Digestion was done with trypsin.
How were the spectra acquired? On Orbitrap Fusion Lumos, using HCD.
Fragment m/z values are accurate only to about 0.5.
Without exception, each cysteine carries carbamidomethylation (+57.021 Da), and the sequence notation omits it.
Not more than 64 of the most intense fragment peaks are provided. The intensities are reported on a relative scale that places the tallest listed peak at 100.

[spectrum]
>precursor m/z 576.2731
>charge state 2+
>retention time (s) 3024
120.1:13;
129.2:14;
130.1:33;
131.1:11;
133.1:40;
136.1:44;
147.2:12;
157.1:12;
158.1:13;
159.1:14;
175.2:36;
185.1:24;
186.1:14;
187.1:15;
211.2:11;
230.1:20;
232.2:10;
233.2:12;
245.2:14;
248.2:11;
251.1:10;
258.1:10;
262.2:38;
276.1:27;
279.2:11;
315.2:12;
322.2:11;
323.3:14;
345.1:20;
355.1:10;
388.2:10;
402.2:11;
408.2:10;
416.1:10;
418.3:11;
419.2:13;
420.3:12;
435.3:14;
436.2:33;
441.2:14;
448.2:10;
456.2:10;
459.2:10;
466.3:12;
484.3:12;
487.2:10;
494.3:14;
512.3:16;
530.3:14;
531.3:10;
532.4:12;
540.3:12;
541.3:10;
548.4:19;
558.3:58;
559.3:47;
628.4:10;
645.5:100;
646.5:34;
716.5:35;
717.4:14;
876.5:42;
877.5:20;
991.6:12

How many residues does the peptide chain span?
Number of residues: 9.

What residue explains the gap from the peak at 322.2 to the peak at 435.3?
The difference is 113.1, which corresponds to leucine or isoleucine (L/I), residue mass 113.1.

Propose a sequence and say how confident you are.
CDCAPLLFR - 99%

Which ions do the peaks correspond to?
120.1 is imm F; 133.1 is a1; 157.1 is y1-H2O; 158.1 is y1-NH3; 175.2 is y1; 248.2 is a2; 258.1 is b2-H2O; 276.1 is b2; 322.2 is y2; 323.3 is y5(2+); 408.2 is a3; 418.3 is y3-NH3; 435.3 is y3; 436.2 is b3; 548.4 is y4; 628.4 is y5-NH3; 645.5 is y5; 646.5 is y5 iso1; 716.5 is y6; 717.4 is y6 iso1; 876.5 is y7; 877.5 is y7 iso1; 991.6 is y8

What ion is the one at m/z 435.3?
The ion y3 gives the peak at m/z 435.3; it corresponds to the last 3 residues (LFR), charge 1+.

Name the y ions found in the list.
y1, y2, y3, y4, y5, y6, y7 and y8.